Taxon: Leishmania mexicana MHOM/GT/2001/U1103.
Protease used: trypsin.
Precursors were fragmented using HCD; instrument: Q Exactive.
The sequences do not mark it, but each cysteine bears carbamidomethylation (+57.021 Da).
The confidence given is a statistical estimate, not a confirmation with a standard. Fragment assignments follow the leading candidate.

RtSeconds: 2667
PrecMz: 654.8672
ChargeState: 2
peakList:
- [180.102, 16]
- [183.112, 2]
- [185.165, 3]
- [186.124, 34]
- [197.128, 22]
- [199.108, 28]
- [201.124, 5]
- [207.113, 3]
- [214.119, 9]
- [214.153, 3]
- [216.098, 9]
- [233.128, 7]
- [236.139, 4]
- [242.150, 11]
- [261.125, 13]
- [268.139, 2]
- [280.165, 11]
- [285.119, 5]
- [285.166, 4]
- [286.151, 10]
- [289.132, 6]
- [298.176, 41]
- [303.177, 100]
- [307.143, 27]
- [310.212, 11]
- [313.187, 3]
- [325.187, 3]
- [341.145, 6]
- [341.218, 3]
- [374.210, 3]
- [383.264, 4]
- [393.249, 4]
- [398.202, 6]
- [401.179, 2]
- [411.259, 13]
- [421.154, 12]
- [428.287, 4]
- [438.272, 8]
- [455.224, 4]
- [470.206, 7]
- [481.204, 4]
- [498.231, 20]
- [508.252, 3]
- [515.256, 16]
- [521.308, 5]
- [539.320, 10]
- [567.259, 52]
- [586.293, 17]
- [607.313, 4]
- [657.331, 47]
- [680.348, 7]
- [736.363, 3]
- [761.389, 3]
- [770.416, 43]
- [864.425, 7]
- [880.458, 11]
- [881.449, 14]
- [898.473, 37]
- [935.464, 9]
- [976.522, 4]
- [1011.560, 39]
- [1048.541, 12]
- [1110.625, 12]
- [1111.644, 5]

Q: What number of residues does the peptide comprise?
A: Length: 12 residues.

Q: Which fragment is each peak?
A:
ion	m/z
y2	303.18
y4	515.26
y5	586.29
y6	657.33
y7	770.42
y8	898.47
y9	1011.56
y10	1110.63
b2	199.11
b3	298.18
b4	411.26
b5	539.32
y2-H2O	285.17
y2-NH3	286.15
y3-NH3	401.18
y4-NH3	498.23
y8-H2O	880.46
y8-NH3	881.45
b3-H2O	280.17
b4-H2O	393.25
b5-H2O	521.31
a4	383.26
internal-PV	197.13
internal-LQ-CO	214.15
internal-LQ	242.15
internal-PVL	310.21
internal-QIA	313.19
internal-PDQ	341.15
internal-VLQ	341.22
internal-PVLQ	438.27

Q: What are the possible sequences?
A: TPVLQIAAPDQR (confidence 0.99)

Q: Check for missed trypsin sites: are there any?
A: No.

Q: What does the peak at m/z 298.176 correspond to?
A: At m/z 298.176: b3, corresponding to the first 3 residues (TPV), charge 1+.

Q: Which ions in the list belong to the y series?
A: y2, y4, y5, y6, y7, y8, y9 and y10.